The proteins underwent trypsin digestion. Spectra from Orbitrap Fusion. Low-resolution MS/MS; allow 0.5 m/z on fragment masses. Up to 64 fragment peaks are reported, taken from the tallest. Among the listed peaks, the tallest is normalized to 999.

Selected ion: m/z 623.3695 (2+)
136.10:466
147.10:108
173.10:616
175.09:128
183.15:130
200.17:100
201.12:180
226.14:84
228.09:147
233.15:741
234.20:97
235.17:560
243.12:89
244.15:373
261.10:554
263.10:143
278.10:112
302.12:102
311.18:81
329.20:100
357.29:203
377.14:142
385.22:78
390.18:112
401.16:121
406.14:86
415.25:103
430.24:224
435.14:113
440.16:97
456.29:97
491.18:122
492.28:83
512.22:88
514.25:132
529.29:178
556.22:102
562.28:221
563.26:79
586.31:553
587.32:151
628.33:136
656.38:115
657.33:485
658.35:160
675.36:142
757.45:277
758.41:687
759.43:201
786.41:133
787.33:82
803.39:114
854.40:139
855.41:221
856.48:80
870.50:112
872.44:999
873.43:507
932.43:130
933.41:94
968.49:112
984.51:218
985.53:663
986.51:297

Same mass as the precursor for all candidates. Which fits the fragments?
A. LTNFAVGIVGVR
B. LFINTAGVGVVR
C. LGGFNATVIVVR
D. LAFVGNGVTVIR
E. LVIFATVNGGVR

LFINTAGVGVVR, candidate B.

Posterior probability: 0.99
Fragment matches: 175.09 [y1], 233.15 [a2], 243.12 [b2-H2O], 261.10 [b2], 329.20 [y7(2+)], 430.24 [y4], 529.29 [y5], 586.31 [y6], 587.32 [y6 13C], 657.33 [y7], 658.35 [y7 13C], 758.41 [y8], 759.43 [y8 13C], 854.40 [y9-H2O], 855.41 [b9-H2O or y9-NH3], 872.44 [y9], 968.49 [y10-NH3], 985.53 [y10], 986.51 [y10 13C]